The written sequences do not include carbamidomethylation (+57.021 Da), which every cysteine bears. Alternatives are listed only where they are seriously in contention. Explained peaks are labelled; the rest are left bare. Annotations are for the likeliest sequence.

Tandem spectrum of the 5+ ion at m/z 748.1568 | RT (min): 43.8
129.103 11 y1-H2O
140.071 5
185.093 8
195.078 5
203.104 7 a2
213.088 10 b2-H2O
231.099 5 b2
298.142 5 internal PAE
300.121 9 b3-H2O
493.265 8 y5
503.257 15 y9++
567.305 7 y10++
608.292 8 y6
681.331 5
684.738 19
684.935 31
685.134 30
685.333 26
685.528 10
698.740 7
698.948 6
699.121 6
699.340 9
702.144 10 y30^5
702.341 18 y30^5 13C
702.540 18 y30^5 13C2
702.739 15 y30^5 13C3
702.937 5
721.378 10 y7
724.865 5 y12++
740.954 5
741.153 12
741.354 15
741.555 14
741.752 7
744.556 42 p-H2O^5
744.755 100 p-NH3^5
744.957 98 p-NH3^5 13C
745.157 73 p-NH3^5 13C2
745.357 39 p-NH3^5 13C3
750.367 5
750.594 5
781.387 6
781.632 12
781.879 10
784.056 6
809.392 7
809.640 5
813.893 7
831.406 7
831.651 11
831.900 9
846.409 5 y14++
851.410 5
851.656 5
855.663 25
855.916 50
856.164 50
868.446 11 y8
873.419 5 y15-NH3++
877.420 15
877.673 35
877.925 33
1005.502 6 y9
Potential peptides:
- ETSPAESKDWEQTKDNKAQDWEKHFLDASTSK 90%
Modifications: none
Elemental formula: C161H242N44O59
Calculated mass: 3735.7289 Da
Mass error: +5.0 ppm
Explained intensity: 50%
Bond coverage: 9 of 31
Source protein: Calreticulin-3 (CALR3, Q96L12)
Protein positions: 208-239
Precursor neutral mass: 3735.748 Da
Residues whose order the peaks leave open: E1-T2, S3-A18, Q19-D20, W21-E22, A28-K32

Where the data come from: Sample from Homo sapiens. Proteolysis was carried out with trypsin. How were the ions fragmented? By HCD.